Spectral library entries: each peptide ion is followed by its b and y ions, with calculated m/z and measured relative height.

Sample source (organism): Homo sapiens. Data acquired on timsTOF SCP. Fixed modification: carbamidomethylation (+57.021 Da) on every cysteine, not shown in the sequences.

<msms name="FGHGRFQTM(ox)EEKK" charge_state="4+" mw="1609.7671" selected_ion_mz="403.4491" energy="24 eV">
<m_z>275.208 342.156 391.192 399.178 404.250 415.706 466.230 533.293 539.748 555.279 635.316 781.376 830.406</m_z>
<height>41.7 43.6 44.6 54.5 39.3 100.0 50.2 40.7 32.2 29.4 60.2 31.3 56.9</height>
<ion>"y2" "b3" "y6++" "b4" "y3" "b7++" "b8++" "y4" "b9++" "b5" "y10++" "y6" "b7"</ion>
</msms>

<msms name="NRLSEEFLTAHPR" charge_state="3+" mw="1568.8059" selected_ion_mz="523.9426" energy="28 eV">
<m_z>272.172 291.161 384.235 409.231 421.238 438.714 471.267 480.268 495.256 545.780 581.299 581.315 600.310 649.828 650.338 694.399 728.389 729.353 841.468 876.421 970.510 989.505 1161.590</m_z>
<height>27.4 32.3 34.3 21.4 29.8 42.3 24.0 35.6 20.9 34.1 24.7 100.0 2.0 22.5 25.4 21.4 31.2 38.1 17.4 10.0 9.6 32.1 7.1</height>
<ion>"y2" "y5++" "b3" "y3" "y7++" "b7++" "b4" "y4" "b8++" "b9++" "b10++" "y5" "b5" "b11++" "y11++" "y6" "y12++" "b6" "y7" "b7" "y8" "b8" "b10"</ion>
</msms>

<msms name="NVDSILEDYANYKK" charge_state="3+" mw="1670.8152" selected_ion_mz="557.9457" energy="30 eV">
<m_z>329.146 393.711 416.178 451.224 529.262 572.288 623.351 628.830 642.346 672.346 729.859 771.388 779.393 786.414 901.441 1030.484 1143.568</m_z>
<height>49.7 69.3 64.4 45.4 44.2 92.0 74.2 40.5 77.9 100.0 81.0 74.2 58.9 45.4 19.6 41.7 25.8</height>
<ion>"b3" "y6++" "b4" "y7++" "b5" "y9++" "y5" "y10++" "b6" "y11++" "y12++" "b7" "y13++" "y6" "y7" "y8" "y9"</ion>
</msms>

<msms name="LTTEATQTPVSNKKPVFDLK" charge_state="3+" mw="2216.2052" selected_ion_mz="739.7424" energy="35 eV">
<m_z>215.139 260.197 316.187 375.224 445.229 516.266 522.292 617.314 686.403 718.413 736.927 800.956 846.420 846.508 851.480 886.999 951.520 974.603 979.515 1002.044 1052.568 1175.678</m_z>
<height>62.4 60.2 57.5 38.2 17.2 35.5 53.2 26.9 28.5 31.7 40.9 59.7 30.6 47.9 59.7 45.2 100.0 32.3 36.0 36.5 29.0 30.6</height>
<ion>"b2" "y2" "b3" "y3" "b4" "b5" "y4" "b6" "y12++" "y6" "y13++" "y14++" "b8" "y7" "y15++" "y16++" "y17++" "y8" "b18++" "y18++" "y19++" "y10"</ion>
</msms>

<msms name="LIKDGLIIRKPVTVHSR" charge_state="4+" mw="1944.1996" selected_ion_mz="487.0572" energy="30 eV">
<m_z>498.278 599.326 698.394 709.951 738.462 795.447 795.976</m_z>
<height>65.8 60.4 74.8 100.0 54.1 31.5 72.1</height>
<ion>"y4" "y5" "y6" "y12++" "y13++" "y7" "y14++"</ion>
</msms>

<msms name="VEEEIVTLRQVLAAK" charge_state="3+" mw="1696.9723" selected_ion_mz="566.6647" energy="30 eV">
<m_z>289.187 402.271 449.795 500.319 549.853 600.288 699.356 735.438 799.959</m_z>
<height>34.4 75.6 33.1 79.4 100.0 49.4 45.0 81.9 76.3</height>
<ion>"y3" "y4" "y8++" "y9++" "y10++" "b5" "b6" "y13++" "y14++"</ion>
</msms>

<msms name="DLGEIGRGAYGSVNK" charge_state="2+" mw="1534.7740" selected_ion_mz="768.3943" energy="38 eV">
<m_z>261.156 360.224 447.256 504.278 528.266 667.341 869.448 1008.522 1032.511 1121.606 1176.564 1275.633</m_z>
<height>100.0 14.0 45.6 73.1 18.7 53.2 36.3 25.1 39.2 28.7 33.3 15.2</height>
<ion>"y2" "y3" "y4" "y5" "b5" "y6" "b9" "y10" "b10" "y11" "b12" "b13"</ion>
</msms>

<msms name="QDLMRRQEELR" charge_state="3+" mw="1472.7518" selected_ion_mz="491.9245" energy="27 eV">
<m_z>244.093 288.203 400.713 415.728 417.246 464.743 493.778 529.264 546.288 559.298 593.785 615.840 644.318 650.327 673.354 674.347 800.420</m_z>
<height>63.6 64.4 65.1 93.2 18.9 79.5 18.9 60.6 68.9 52.3 87.1 100.0 57.6 71.2 47.7 37.9 49.2</height>
<ion>"b2" "y2" "b6++" "y6++" "y3" "b7++" "y7++" "b8++" "y4" "y8++" "b9++" "y9++" "b5" "b10++" "y10++" "y5" "b6"</ion>
</msms>

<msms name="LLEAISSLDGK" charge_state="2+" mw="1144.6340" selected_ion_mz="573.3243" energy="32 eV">
<m_z>227.175 319.161 356.218 427.255 432.245 519.277 540.339 606.309 627.371 714.403 719.393 790.430 919.473 1032.557</m_z>
<height>36.2 51.2 46.2 63.6 17.6 46.2 15.0 79.4 11.3 1.7 39.9 77.9 100.0 18.2</height>
<ion>"b2" "y3" "b3" "b4" "y4" "y5" "b5" "y6" "b6" "b7" "y7" "y8" "y9" "y10"</ion>
</msms>

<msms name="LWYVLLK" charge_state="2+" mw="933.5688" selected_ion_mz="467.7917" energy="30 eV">
<m_z>300.171 373.281 463.234 472.349 562.302 635.413 675.386 821.492</m_z>
<height>100.0 76.9 59.4 76.2 47.6 84.6 60.8 35.7</height>
<ion>"b2" "y3" "b3" "y4" "b4" "y5" "b5" "y6"</ion>
</msms>

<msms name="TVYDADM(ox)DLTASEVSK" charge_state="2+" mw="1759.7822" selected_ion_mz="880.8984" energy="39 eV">
<m_z>333.213 479.214 549.288 550.251 620.325 665.278 721.373 812.313 834.457</m_z>
<height>100.0 40.3 92.4 68.9 51.3 62.2 38.6 78.2 56.3</height>
<ion>"y3" "b4" "y5" "b5" "y6" "b6" "y7" "b7" "y8"</ion>
</msms>